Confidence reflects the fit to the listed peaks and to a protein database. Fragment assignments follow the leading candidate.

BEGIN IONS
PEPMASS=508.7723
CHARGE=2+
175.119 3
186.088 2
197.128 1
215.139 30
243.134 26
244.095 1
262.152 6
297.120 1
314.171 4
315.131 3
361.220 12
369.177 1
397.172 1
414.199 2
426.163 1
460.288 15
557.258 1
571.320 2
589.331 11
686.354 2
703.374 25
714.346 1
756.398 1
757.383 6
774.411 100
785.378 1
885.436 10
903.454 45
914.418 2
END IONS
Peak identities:
- 175.119: y1
- 186.088: int. AN
- 215.139: a2
- 243.134: b2
- 244.095: int. NE
- 262.152: y2
- 297.120: int. EAN-H2O
- 314.171: b3
- 315.131: int. EAN
- 361.220: y3
- 414.199: int. ANEV
- 460.288: y4
- 557.258: b5
- 571.320: y5-H2O
- 589.331: y5
- 686.354: y6-NH3
- 703.374: y6
- 756.398: y7-H2O
- 757.383: y7-NH3
- 774.411: y7
- 885.436: y8-H2O
- 903.454: y8
Likeliest peptide: IEANEVVSR (confident, 99%)
Modified residues: none; Formula: C42H73N13O16; Explained intensity: 97%; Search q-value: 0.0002; Taxon: Trichoplusia ni; Measured neutral mass: 1015.530 Da; Residues whose order the peaks leave open: none

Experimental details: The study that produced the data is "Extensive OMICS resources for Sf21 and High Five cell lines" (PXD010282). The study covers Spodoptera frugiperda and Trichoplusia ni. Sample conditions: strain: High Five; material: cells; extract: tryptic peptides, high pH reversed-phase prefractionated; method: MaxQuant Andromeda peak list, HCD FTMS. Digest: trypsin. Peaks come from MaxQuant's processed lists, in which most multiply charged fragments are given as 1+.